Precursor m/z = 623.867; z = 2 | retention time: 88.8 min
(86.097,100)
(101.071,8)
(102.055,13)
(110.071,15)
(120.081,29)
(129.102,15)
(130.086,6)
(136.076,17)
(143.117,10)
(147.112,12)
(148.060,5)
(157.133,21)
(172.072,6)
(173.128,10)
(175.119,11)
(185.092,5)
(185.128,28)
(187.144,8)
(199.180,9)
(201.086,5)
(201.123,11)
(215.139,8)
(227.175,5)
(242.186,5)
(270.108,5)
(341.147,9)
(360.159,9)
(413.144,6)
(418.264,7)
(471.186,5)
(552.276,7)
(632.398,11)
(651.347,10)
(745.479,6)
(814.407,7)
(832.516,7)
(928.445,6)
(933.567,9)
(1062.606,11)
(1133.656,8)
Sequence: IAETSITITGIK (0.99)
PTMs: none
Organism: Homo sapiens
Order not shown by the fragments: T7-I8, T9-I11
Identified fragments: 86.097 immonium L/I, 102.055 immonium E, 129.102 y1-H2O, 130.086 y1-NH3, 147.112 y1, 157.133 a2, 173.128 internal SI-CO, 185.128 b2, 187.144 internal IT-CO, 201.086 internal AE, 201.123 internal SI, 215.139 internal IT, 242.186 y2-H2O, 418.264 y4, 632.398 y6, 745.479 y7, 832.516 y8, 933.567 y9, 1062.606 y10, 1133.656 y11

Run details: Source species: Homo sapiens. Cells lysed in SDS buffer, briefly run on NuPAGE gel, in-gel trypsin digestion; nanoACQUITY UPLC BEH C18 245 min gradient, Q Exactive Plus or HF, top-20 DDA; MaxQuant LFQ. Sample conditions: material: cultured cells; medium: RPMI 1640 with 10% fetal calf serum. For these spectra the fragmentation method was HCD.